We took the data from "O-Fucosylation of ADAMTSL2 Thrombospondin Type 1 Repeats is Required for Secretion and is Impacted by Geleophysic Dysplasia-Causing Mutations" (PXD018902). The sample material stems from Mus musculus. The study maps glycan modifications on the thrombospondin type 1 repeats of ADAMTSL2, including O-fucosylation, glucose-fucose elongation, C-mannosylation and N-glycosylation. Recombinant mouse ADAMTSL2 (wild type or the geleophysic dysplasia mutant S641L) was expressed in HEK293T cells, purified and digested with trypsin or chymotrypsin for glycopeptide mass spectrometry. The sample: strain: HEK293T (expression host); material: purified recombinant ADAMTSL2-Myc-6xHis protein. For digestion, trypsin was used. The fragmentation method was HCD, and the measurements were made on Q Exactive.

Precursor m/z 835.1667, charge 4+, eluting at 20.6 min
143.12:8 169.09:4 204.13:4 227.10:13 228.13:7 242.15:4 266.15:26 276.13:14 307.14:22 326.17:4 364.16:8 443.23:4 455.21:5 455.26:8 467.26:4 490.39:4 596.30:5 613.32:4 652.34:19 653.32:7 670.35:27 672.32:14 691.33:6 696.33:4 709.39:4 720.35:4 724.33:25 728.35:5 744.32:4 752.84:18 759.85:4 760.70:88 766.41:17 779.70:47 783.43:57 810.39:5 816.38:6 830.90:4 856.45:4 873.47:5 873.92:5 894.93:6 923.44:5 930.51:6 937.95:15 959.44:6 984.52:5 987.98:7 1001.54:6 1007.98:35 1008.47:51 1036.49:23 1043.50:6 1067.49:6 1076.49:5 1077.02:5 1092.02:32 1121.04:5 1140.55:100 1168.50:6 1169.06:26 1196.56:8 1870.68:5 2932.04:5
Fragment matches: 143.12 is a(1), 169.09 is internal-PA, 227.10 is internal-PE, 228.13 is b(2), 242.15 is internal-QL, 266.15 is internal-PPA, 276.13 is internal-FQ, 307.14 is y(2), 326.17 is internal-PEV, 443.23 is internal-LNSQ, 455.21 is internal-PEVE, 455.26 is b(4), 652.34 is b(6)-H2O, 653.32 is b(6)-NH3, 670.35 is b(6), 672.32 is y(18)+++, 724.33 is y(13)++, 728.35 is y(20)+++, 760.70 is y(21)+++, 766.41 is b(7)-NH3, 783.43 is b(7), 894.93 is y(16)++, 930.51 is b(8), 1007.98 is y(18)++, 1008.47 is y(18)++ M+1, 1043.50 is y(19)++, 1092.02 is y(20)++, 1140.55 is y(21)++
Best hit: [+57.0215]-LGLNSQLFQPPAPEVELGPSRGQESNEVC[+57.0215]K [possible]